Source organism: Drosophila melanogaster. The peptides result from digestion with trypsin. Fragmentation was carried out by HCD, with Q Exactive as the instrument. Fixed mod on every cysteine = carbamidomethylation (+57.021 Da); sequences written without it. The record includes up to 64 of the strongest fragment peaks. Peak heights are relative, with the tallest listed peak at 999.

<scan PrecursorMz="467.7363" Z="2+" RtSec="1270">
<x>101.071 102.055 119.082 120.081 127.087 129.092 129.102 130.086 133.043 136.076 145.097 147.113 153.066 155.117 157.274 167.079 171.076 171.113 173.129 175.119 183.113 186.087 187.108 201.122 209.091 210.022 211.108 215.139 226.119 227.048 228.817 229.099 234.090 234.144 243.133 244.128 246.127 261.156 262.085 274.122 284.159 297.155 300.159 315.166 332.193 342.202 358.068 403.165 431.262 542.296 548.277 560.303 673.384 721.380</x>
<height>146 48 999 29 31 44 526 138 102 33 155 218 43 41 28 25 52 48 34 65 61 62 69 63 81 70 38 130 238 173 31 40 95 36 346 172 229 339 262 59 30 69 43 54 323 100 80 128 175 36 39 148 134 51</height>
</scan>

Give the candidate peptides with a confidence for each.
TCLEVANK - high

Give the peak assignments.
imm. E at 102.055; y1-H2O at 129.102; y1-NH3 at 130.086; imm. C(cam) at 133.043; y1 at 147.113; a2 at 234.090; y2-NH3 at 244.128; y2 at 261.156; b2 at 262.085; y3-NH3 at 315.166; y3 at 332.193; internal LEV at 342.202; internal CLE at 403.165; y4 at 431.262; y5-H2O at 542.296; y5 at 560.303; y6 at 673.384

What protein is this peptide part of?
Glutamine synthetase 2 cytoplasmic (Gs2, P20478), residues 122 to 129 (shared; other genes: 1).

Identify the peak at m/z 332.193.
The ion y3 gives the peak at m/z 332.193; it corresponds to the last 3 residues (ANK), charge 1+.

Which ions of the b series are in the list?
b2.